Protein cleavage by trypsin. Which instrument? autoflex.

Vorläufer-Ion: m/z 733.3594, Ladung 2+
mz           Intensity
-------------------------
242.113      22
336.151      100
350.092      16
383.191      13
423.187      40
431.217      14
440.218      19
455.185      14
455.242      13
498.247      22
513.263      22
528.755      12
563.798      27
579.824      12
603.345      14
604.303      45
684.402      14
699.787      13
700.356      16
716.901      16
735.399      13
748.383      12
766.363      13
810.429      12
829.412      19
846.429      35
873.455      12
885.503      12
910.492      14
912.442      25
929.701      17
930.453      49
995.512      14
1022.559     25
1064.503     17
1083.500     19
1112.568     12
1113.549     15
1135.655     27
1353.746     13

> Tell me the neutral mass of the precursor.
Neutral mass: 1464.704 Da; formula: (m/z − 1.00728) × 2.

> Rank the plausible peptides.
DPAVGFLETISPGY [confident]

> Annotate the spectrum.
y3+ (336.151); y4+ (423.187); y7+ (766.363); b4+ (383.191); b5+ (440.218); b7+ (700.356); b8+ (829.412); b9+ (930.453); b9-H2O+ (912.442); b11-H2O+ (1112.568); int. SPG (242.113)